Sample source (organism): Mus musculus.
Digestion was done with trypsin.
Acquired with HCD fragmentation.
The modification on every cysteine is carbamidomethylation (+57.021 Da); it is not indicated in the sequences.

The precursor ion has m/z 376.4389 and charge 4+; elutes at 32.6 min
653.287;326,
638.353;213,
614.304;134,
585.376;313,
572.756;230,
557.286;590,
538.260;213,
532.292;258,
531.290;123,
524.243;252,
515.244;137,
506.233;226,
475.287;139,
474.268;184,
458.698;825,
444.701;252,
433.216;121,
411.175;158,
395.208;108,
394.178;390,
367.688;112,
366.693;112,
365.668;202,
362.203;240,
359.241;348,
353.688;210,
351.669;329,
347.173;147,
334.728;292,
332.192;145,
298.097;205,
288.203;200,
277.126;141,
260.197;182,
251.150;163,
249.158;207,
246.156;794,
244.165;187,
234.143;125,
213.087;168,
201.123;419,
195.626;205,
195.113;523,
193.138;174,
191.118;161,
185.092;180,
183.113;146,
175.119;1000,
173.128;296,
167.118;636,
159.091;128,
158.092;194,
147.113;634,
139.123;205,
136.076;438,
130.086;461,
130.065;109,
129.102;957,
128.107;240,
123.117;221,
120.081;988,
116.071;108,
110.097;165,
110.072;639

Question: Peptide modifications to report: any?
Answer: Nope.

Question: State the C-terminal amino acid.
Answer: That is arginine (R).

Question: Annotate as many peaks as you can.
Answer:
* 110.072 = immonium H
* 136.076 = immonium Y
* 158.092 = y1-NH3
* 175.119 = y1
* 246.156 = y2
* 359.241 = y3
* 365.668 = b6^2
* 394.178 = b7^2
* 458.698 = b8^2
* 474.268 = y4
* 506.233 = b4
* 515.244 = b9^2
* 572.756 = b10^2

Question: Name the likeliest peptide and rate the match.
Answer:
1. YRADSHGELDLAR, probability 99%